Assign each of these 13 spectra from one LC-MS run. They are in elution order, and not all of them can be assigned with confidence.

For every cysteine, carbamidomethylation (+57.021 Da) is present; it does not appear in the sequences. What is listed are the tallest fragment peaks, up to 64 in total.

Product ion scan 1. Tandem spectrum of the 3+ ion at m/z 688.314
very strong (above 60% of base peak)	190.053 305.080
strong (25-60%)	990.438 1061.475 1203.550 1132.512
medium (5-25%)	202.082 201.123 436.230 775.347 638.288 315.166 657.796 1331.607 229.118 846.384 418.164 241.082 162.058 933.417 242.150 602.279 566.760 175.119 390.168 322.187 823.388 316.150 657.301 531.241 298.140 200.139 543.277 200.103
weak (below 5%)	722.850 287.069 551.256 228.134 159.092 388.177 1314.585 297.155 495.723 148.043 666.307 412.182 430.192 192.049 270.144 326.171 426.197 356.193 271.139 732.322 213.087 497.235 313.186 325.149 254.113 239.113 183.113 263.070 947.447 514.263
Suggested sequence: [+42.0106]-M[+15.9949]DLSNLQAAAGSAHSDNFR (confidence 99%)
Fragment ions: 162.058 [a1], 175.119 [y1], 183.113 [int. LS-H2O], 190.053 [b1], 200.103 [int. QA], 200.139 [int. NL-CO], 201.123 [int. LS], 202.082 [int. SN], 228.134 [int. NL], 229.118 [int. DL], 241.082 [b2-CH4SO], 242.150 [int. LQ], 271.139 [int. QAA], 287.069 [b2-H2O], 297.155 [int. LSN-H2O], 298.140 [int. DLS-H2O], 305.080 [b2], 313.186 [int. LQA], 315.166 [int. LSN], 316.150 [int. DLS], 322.187 [y2], 356.193 [int. NLQ], 388.177 [y6(2+)], 390.168 [a3], 418.164 [b3], 430.192 [int. DLSN], 436.230 [y3], 495.723 [y9(2+)], 531.241 [y10(2+)], 551.256 [y4], 566.760 [y11(2+)], 602.279 [y12(2+)], 638.288 [y5], 657.301 [y13-H2O(2+)], 657.796 [y13-NH3(2+)], 666.307 [y13(2+)], 722.850 [y14(2+)], 732.322 [b6], 775.347 [y6], 823.388 [y16(2+)], 846.384 [y7], 933.417 [y8], 990.438 [y9], 1061.475 [y10], 1132.512 [y11], 1203.550 [y12], 1314.585 [y13-NH3], 1331.607 [y13]

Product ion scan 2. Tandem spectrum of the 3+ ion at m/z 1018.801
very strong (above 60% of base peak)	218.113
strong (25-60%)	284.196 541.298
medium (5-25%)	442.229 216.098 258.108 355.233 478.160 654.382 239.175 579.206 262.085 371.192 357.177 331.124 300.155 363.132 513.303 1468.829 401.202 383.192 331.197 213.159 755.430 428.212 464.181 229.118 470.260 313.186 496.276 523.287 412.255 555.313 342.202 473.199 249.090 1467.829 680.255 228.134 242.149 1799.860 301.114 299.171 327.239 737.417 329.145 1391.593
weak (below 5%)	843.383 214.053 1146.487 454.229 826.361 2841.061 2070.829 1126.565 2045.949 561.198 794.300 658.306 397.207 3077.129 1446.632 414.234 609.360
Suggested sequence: ALVAGEITADNAAEKTEDMNTTM[+15.9949]NTDIAQ (confidence 50%) or ALVAGEITADNAAEKTEDM[+15.9949]NTTMNTDIAQ (confidence 40%)
These differ only in where the modification sits.
Fragment ions (top candidate): 213.159 [int. LV], 216.098 [int. NT], 218.113 [y2], 228.134 [int. VAG], 229.118 [int. DI], 249.090 [int. TM[+15.9949]], 258.108 [int. AGE], 262.085 [int. M[+15.9949]N], 284.196 [b3], 300.155 [int. GEI], 301.114 [int. ADN], 313.186 [y3-H2O], 327.239 [a4], 331.124 [int. NTD], 331.197 [y3], 355.233 [b4], 357.177 [int. VAGE], 363.132 [int. TM[+15.9949]N], 371.192 [int. AGEI], 401.202 [int. GEIT], 412.255 [b5], 428.212 [y4-H2O], 464.181 [int. NTTM[+15.9949]], 478.160 [int. M[+15.9949]NTD], 513.303 [a6], 523.287 [b6-H2O], 541.298 [b6], 654.382 [b7], 737.417 [b8-H2O], 755.430 [b8], 1126.565 [b12], 1799.860 [b18]

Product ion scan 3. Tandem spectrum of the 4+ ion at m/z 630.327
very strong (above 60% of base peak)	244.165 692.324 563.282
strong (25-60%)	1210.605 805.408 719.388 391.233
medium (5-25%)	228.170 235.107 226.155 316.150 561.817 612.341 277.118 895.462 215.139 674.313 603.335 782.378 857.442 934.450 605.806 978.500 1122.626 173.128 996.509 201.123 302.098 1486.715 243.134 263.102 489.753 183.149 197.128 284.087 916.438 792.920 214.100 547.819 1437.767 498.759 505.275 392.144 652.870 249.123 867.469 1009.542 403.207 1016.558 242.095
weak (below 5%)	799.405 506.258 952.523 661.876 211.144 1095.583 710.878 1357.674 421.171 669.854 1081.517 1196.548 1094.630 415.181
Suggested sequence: VKPIRDENGITVDFEIEGDFPK (confidence 99%)
Fragment ions: 173.128 [int. TV-CO], 197.128 [int. IT-H2O], 201.123 [int. TV], 211.144 [b2-NH3], 215.139 [int. IT], 226.155 [y2-H2O], 228.170 [b2], 235.107 [int. DF-CO], 243.134 [int. EI], 244.165 [y2], 249.123 [int. FE-CO], 263.102 [int. DF], 277.118 [int. FE], 284.087 [int. EGD-H2O], 302.098 [int. EGD], 316.150 [int. TVD], 391.233 [y3], 392.144 [int. DFE], 403.207 [y7(2+)], 415.181 [int. IEGD], 505.275 [b9(2+)], 506.258 [y4], 561.817 [b10(2+)], 563.282 [y5], 603.335 [b11-H2O(2+)], 612.341 [b11(2+)], 652.870 [b12-H2O(2+)], 661.876 [b12(2+)], 674.313 [y6-H2O], 692.324 [y6], 710.878 [b13-NH3(2+)], 719.388 [b13(2+)], 792.920 [b14(2+)], 805.408 [y7], 857.442 [b15(2+)], 916.438 [y8-H2O], 934.450 [y8], 952.523 [b8], 978.500 [b17(2+)], 1009.542 [b9], 1081.517 [y9], 1094.630 [a10], 1122.626 [b10], 1196.548 [y10], 1437.767 [b13]

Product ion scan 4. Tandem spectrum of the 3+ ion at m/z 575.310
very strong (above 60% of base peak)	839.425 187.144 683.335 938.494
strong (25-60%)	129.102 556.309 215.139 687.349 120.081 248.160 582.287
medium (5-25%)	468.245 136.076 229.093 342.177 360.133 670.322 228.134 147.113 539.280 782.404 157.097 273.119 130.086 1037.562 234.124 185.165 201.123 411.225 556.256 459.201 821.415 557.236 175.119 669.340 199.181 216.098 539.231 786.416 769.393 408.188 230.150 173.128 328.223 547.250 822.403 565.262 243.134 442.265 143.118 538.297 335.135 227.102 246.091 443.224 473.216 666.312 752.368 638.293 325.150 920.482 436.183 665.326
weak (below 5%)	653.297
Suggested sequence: TLINNMVVGVTNGYTK (confidence 99%)
Fragment ions: 129.102 [y1-H2O], 130.086 [y1-NH3], 136.076 [imm Y], 147.113 [y1], 157.097 [int. VG], 173.128 [int. VT-CO], 187.144 [a2], 201.123 [int. VT], 215.139 [b2], 216.098 [int. TN], 228.134 [int. IN], 229.093 [int. NN], 230.150 [y2-H2O], 246.091 [int. NM], 248.160 [y2], 273.119 [int. TNG], 328.223 [b3], 335.135 [int. NGY], 342.177 [int. INN], 360.133 [int. NNM], 411.225 [y3], 436.183 [int. TNGY], 442.265 [b4], 459.201 [int. NNMV], 468.245 [y4], 473.216 [int. INNM], 538.297 [b5-H2O], 539.280 [b5-NH3], 556.309 [b5], 565.262 [y5-NH3], 582.287 [y5], 665.326 [y6-H2O], 666.312 [y6-NH3], 669.340 [b6-H2O], 670.322 [b6-NH3], 683.335 [y6], 687.349 [b6], 769.393 [b7-NH3], 782.404 [y7], 786.416 [b7], 821.415 [y8-H2O], 822.403 [y8-NH3], 839.425 [y8], 920.482 [y9-H2O], 938.494 [y9], 1037.562 [y10]

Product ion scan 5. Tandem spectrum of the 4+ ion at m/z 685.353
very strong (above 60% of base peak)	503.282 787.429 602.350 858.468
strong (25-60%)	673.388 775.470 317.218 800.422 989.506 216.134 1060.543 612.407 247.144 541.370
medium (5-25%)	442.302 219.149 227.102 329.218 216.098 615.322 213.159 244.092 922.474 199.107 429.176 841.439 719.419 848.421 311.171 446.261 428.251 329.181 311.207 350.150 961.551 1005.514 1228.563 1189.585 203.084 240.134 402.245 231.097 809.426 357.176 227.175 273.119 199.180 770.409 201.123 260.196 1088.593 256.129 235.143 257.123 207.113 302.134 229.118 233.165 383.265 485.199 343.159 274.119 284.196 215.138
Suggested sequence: SKIIVAYWSQTGNTEAMANAVGEGIK (confidence 99%)
Fragment ions: 199.107 [b2-NH3], 199.180 [int. II-CO], 203.084 [int. AM], 213.159 [int. IV], 216.098 [int. SQ], 216.134 [b2], 227.175 [int. II], 231.097 [int. TE], 244.092 [int. GEG], 257.123 [int. ANA], 260.196 [y2], 273.119 [int. TGN], 274.119 [int. WS], 284.196 [int. IVA], 302.134 [int. TEA], 311.207 [b3-H2O], 317.218 [y3], 329.218 [b3], 343.159 [int. VGEG], 350.150 [int. YW], 357.176 [int. AVGE], 428.251 [y4-H2O], 442.302 [b4], 446.261 [y4], 503.282 [y5], 541.370 [b5], 602.350 [y6], 612.407 [b6], 673.388 [y7], 770.409 [y8-NH3], 775.470 [b7], 787.429 [y8], 841.439 [y9-NH3], 858.468 [y9], 961.551 [b8], 989.506 [y10], 1060.543 [y11], 1189.585 [y12]

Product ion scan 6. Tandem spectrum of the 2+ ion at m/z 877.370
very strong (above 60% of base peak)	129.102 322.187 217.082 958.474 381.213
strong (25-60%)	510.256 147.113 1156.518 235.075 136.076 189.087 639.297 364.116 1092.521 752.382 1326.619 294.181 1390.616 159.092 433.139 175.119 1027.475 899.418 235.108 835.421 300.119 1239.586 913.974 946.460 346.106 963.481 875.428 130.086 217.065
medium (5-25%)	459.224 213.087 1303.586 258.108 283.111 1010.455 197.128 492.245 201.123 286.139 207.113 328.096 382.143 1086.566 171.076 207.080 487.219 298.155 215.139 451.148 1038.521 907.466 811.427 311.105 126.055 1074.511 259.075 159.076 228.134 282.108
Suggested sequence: SEM[+15.9949]SFEQM[+15.9949]LEESFK (confidence 99%)
Fragment ions: 129.102 [y1-H2O], 130.086 [y1-NH3], 147.113 [y1], 189.087 [a2], 217.082 [b2], 294.181 [y2], 300.119 [b3-CH4SO], 346.106 [b3-H2O], 364.116 [b3], 381.213 [y3], 382.143 [int. M[+15.9949]SF], 433.139 [b4-H2O], 451.148 [b4], 492.245 [y4-H2O], 510.256 [y4], 639.297 [y5], 752.382 [y6], 835.421 [y7-CH4SO], 899.418 [y7], 963.481 [y8-CH4SO], 1010.455 [y8-NH3], 1027.475 [y8], 1092.521 [y9-CH4SO], 1156.518 [y9], 1239.586 [y10-CH4SO], 1303.586 [y10], 1326.619 [y11-CH4SO], 1390.616 [y11]

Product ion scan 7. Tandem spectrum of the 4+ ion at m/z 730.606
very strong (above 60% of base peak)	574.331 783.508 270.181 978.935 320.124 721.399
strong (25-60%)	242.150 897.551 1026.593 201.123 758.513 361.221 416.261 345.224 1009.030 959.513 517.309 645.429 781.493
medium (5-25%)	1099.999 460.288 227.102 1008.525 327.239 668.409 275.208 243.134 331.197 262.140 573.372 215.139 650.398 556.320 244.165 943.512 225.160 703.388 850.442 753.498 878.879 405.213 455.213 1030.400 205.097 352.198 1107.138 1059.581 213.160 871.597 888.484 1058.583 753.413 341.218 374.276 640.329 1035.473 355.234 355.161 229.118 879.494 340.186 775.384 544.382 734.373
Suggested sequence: SIEGNEKEIEDRFYMDLEFGTAGLR (confidence 90%)
Fragment ions: 201.123 [b2], 242.150 [int. AGL], 345.224 [y3], 352.198 [y7-H2O(2+)], 416.261 [y4], 517.309 [y5], 556.320 [y6-H2O], 574.331 [y6], 703.388 [y7-H2O], 721.399 [y7], 850.442 [y8], 978.935 [b16(2+)], 1035.473 [b17(2+)], 1099.999 [b18(2+)]

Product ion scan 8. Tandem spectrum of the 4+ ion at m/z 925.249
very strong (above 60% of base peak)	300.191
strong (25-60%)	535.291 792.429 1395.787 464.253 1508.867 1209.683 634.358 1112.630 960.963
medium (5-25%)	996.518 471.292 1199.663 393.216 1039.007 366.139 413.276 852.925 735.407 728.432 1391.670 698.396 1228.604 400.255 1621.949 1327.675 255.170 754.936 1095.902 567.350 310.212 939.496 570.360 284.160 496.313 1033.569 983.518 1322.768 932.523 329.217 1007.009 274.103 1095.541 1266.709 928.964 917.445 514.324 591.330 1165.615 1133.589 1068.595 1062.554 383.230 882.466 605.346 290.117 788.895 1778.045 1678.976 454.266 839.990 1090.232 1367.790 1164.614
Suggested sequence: SVLLTAEELRSPVILGVSEGAGKYMTGFGTVAAM[+15.9949]VK (confidence 99%)
Fragment ions: 274.103 [int. SEG], 284.160 [int. SPV], 290.117 [int. MTG], 300.191 [b3], 310.212 [int. PVI], 329.217 [y3-CH4SO], 393.216 [y3], 400.255 [y4-CH4SO], 413.276 [b4], 464.253 [y4], 471.292 [y5-CH4SO], 496.313 [b5-H2O], 514.324 [b5], 535.291 [y5], 567.350 [b6-H2O], 570.360 [y6-CH4SO], 591.330 [b11-H2O(2+)], 634.358 [y6], 698.396 [b13(2+)], 728.432 [y8-CH4SO], 735.407 [y7], 754.936 [b14(2+)], 788.895 [y15(2+)], 792.429 [y8], 839.990 [b16(2+)], 852.925 [y17(2+)], 917.445 [y18(2+)], 928.964 [y19-CH4SO(2+)], 932.523 [y10-CH4SO], 939.496 [y9], 960.963 [y19(2+)], 996.518 [y10], 1007.009 [y21-CH4SO(2+)], 1033.569 [y11-CH4SO], 1039.007 [y21(2+)], 1095.541 [y22(2+)], 1095.902 [y32(3+)], 1112.630 [b10], 1133.589 [y33(3+)], 1164.614 [y12-CH4SO], 1165.615 [y12-CH4SO 13C], 1199.663 [b11], 1228.604 [y12], 1327.675 [y13-CH4SO], 1367.790 [a13], 1391.670 [y13], 1395.787 [b13], 1508.867 [b14], 1621.949 [b15], 1678.976 [b16], 1778.045 [b17]

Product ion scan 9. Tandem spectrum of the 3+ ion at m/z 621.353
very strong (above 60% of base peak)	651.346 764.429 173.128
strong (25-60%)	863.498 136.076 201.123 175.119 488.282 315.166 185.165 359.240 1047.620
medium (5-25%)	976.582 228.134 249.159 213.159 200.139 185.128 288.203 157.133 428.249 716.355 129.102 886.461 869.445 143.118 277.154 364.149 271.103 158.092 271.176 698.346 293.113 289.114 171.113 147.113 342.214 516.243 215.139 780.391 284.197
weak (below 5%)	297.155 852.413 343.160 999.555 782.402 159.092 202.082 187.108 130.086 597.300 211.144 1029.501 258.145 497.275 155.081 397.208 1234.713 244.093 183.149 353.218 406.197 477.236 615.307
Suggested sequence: SLNLSNSVAIVLYEALR (confidence 99%)
Fragment ions: 136.076 [imm Y], 143.118 [int. VA-CO], 157.133 [int. AI-CO], 158.092 [y1-NH3], 171.113 [int. VA], 173.128 [a2], 175.119 [y1], 185.128 [int. AI], 185.165 [int. IV-CO], 187.108 [int. SV], 200.139 [int. LN-CO], 201.123 [b2], 202.082 [int. SN], 213.159 [int. IV], 228.134 [int. LN], 249.159 [int. LY-CO], 258.145 [int. SVA], 271.103 [int. SNS-H2O], 271.176 [y2-NH3], 277.154 [int. LY], 284.197 [int. VAI], 288.203 [y2], 289.114 [int. SNS], 293.113 [int. YE], 297.155 [b3-H2O], 315.166 [b3], 342.214 [y3-NH3], 359.240 [y3], 364.149 [int. YEA], 406.197 [int. LYE], 428.249 [b4], 477.236 [int. LYEA], 488.282 [y4], 497.275 [b5-H2O], 651.346 [y5], 698.346 [b7-H2O], 716.355 [b7], 764.429 [y6], 863.498 [y7], 886.461 [b9], 976.582 [y8], 999.555 [b10], 1047.620 [y9]

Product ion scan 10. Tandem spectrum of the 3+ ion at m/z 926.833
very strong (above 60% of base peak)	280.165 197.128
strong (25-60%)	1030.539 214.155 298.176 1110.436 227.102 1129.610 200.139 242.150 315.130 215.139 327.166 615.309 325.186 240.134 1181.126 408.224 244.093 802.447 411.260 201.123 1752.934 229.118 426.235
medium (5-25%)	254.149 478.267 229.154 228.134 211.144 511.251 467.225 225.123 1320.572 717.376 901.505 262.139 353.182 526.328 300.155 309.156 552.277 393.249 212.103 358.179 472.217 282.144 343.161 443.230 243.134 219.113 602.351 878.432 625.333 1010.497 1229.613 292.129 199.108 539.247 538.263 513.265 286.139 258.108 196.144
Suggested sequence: QLGADAQLTKPEIGNLVEAIDNLIDK (confidence 90%)
Fragment ions: 214.155 [a2], 225.123 [b2-NH3], 242.150 [b2], 244.093 [int. GAD], 258.108 [int. ADA], 262.139 [y2], 282.144 [b3-NH3], 300.155 [int. EIG], 315.130 [int. DAQ], 343.161 [int. IDN], 353.182 [b4-NH3], 467.225 [b5-H2O], 511.251 [int. PEIGN], 538.263 [b6-H2O], 539.247 [b6-NH3], 602.351 [y5], 717.376 [y6], 901.505 [y8], 1030.539 [y9], 1129.610 [y10], 1752.934 [y16]

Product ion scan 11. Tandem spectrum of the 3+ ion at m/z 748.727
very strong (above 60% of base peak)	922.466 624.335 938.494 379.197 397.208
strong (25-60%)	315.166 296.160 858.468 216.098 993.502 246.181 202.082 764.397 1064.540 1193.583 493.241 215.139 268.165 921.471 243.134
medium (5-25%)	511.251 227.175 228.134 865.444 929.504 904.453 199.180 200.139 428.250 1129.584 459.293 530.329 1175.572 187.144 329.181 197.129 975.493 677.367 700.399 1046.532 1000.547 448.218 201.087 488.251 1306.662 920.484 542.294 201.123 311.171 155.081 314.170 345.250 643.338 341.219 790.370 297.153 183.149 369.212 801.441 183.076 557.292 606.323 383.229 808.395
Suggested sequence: [-17.0265]-QALTNLSNLLEAAGTSM[+15.9949]ANVVK (confidence 99%)
Fragment ions: 155.081 [a2], 183.076 [b2], 187.144 [int. LT-CO], 197.129 [int. LT-H2O], 199.180 [int. LL-CO], 200.139 [int. NL-CO], 201.087 [int. EA], 201.123 [int. LS], 202.082 [int. SN], 215.139 [int. LT], 216.098 [int. TN], 227.175 [int. LL], 228.134 [int. NL], 243.134 [int. LE], 246.181 [y2], 268.165 [a3], 296.160 [b3], 297.153 [int. NLS-H2O], 311.171 [int. LTN-H2O], 314.170 [int. LEA], 315.166 [int. NLS], 329.181 [int. LTN], 341.219 [int. NLL], 345.250 [y3], 369.212 [a4], 379.197 [b4-H2O], 397.208 [b4], 428.250 [int. LSNL], 459.293 [y4], 488.251 [y10-H2O(2+)], 493.241 [b5-H2O], 511.251 [b5], 530.329 [y5], 606.323 [b6-H2O], 624.335 [b6], 677.367 [y6], 700.399 [y7-CH4SO], 764.397 [y7], 801.441 [y8-CH4SO], 858.468 [y9-CH4SO], 865.444 [y8], 904.453 [y9-H2O], 920.484 [b9-H2O], 921.471 [b9-NH3], 922.466 [y9], 929.504 [y10-CH4SO], 938.494 [b9], 975.493 [y10-H2O], 993.502 [y10], 1000.547 [y11-CH4SO], 1046.532 [y11-H2O], 1064.540 [y11], 1129.584 [y12-CH4SO], 1175.572 [y12-H2O], 1193.583 [y12], 1306.662 [y13]

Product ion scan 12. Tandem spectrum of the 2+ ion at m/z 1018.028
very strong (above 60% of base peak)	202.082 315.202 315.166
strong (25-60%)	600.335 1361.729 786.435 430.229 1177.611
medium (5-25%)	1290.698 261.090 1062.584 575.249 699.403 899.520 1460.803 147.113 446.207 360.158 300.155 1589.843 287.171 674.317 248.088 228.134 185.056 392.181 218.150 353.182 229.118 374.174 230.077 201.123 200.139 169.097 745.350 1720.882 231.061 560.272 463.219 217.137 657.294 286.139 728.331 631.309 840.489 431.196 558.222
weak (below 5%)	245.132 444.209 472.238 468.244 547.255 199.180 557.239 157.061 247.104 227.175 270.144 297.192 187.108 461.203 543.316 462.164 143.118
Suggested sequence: SNIMEVALDYLSVGIDPAK (confidence 99%)
Fragment ions: 147.113 [y1], 169.097 [int. PA], 185.056 [b2-NH3], 187.108 [int. SV], 200.139 [y2-H2O], 201.123 [y2-NH3], 202.082 [b2], 217.137 [int. IM-CO], 218.150 [y2], 228.134 [int. NI], 229.118 [int. EV], 245.132 [int. IM], 261.090 [int. ME], 286.139 [int. GID], 287.171 [a3], 297.192 [y3-H2O], 300.155 [int. EVA], 315.166 [b3], 315.202 [y3], 360.158 [int. MEV], 374.174 [int. IME], 392.181 [int. LDY], 430.229 [y4], 431.196 [int. MEVA], 446.207 [b4], 463.219 [int. ALDY], 543.316 [y5], 547.255 [a5], 557.239 [b5-H2O], 558.222 [b5-NH3], 575.249 [b5], 600.335 [y6], 657.294 [b6-NH3], 674.317 [b6], 699.403 [y7], 728.331 [b7-NH3], 745.350 [b7], 786.435 [y8], 899.520 [y9], 1062.584 [y10], 1177.611 [y11], 1290.698 [y12], 1361.729 [y13], 1460.803 [y14], 1589.843 [y15], 1720.882 [y16]

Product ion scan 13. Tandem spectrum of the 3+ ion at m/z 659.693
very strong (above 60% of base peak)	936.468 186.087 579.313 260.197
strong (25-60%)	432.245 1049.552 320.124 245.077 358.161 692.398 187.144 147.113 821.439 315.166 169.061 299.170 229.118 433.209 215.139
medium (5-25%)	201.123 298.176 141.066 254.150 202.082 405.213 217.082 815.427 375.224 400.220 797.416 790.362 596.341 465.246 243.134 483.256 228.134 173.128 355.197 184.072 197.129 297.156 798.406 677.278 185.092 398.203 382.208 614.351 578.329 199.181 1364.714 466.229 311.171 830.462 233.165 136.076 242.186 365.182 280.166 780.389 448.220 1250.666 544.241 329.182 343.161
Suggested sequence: ANLTTINSLIDELFGDIK (confidence 99%)
Fragment ions: 147.113 [y1], 169.061 [b2-NH3], 173.128 [int. SL-CO], 184.072 [int. NS-H2O], 186.087 [b2], 187.144 [int. LT-CO], 197.129 [int. LT-H2O], 201.123 [int. SL], 202.082 [int. NS], 215.139 [int. LT], 217.082 [int. DE-CO], 228.134 [int. NL], 229.118 [int. ID], 242.186 [y2-H2O], 243.134 [int. EL], 245.077 [int. DE], 260.197 [y2], 297.156 [int. INS-H2O], 299.170 [b3], 311.171 [int. NLT-H2O], 315.166 [int. INS], 320.124 [int. FGD], 329.182 [int. NLT], 358.161 [int. IDE], 375.224 [y3], 382.208 [b4-H2O], 400.220 [b4], 432.245 [y4], 433.209 [int. LFGD], 483.256 [b5-H2O], 579.313 [y5], 596.341 [b6-H2O], 614.351 [b6], 692.398 [y6], 797.416 [b8-H2O], 798.406 [b8-NH3], 815.427 [b8], 821.439 [y7], 936.468 [y8], 1049.552 [y9]

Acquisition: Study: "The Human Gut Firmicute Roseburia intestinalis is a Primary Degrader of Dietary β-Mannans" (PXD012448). Sample from Roseburia intestinalis L1-82. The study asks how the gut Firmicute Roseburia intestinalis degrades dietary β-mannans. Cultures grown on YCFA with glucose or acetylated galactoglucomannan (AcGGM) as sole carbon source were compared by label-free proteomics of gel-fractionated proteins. Experimental condition: strain: L1-82; genome: PRJNA30005; medium: YCFA with 0.5% glucose; time: mid-exponential phase. The protease used was trypsin. Which instrument and fragmentation? Q Exactive and HCD.